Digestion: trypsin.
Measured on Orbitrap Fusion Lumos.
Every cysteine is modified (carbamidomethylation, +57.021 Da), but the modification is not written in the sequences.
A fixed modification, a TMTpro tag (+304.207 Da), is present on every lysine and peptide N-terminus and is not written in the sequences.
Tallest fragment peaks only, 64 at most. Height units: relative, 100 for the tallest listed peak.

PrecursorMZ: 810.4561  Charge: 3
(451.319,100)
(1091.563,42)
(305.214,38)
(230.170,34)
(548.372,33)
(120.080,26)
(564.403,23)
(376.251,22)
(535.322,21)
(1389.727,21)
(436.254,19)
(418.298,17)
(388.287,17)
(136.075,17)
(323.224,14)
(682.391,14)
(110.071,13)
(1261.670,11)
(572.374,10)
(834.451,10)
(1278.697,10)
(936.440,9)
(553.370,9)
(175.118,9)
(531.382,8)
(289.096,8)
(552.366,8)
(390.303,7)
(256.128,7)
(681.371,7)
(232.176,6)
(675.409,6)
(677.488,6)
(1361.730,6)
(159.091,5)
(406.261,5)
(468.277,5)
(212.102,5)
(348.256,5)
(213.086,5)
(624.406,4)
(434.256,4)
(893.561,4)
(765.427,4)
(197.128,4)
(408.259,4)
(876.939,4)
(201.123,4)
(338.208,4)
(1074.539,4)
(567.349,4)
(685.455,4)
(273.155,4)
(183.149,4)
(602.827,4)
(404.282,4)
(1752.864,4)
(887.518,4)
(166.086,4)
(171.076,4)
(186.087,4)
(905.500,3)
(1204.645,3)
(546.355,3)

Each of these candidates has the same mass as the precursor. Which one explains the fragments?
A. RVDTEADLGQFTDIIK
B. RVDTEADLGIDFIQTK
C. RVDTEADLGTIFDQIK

The peptide is RVDTEADLGQFTDIIK (A). Compare the matched b and y ions: 14 for A, 9 for B and 9 for C.

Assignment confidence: 99%
Annotated peaks: 120.08 imm F | 305.21 whole tag | 338.21 b3^2+ | 451.32 y1 | 564.40 y2 | 602.83 b8^2+ | 675.41 b3 | 677.49 y3 | 876.94 b13^2+ | 893.56 y5 | 905.50 b5 | 1074.54 b7-17 | 1091.56 b7 | 1204.65 b8 | 1261.67 b9 | 1361.73 a10 | 1389.73 b10 | 1752.86 b13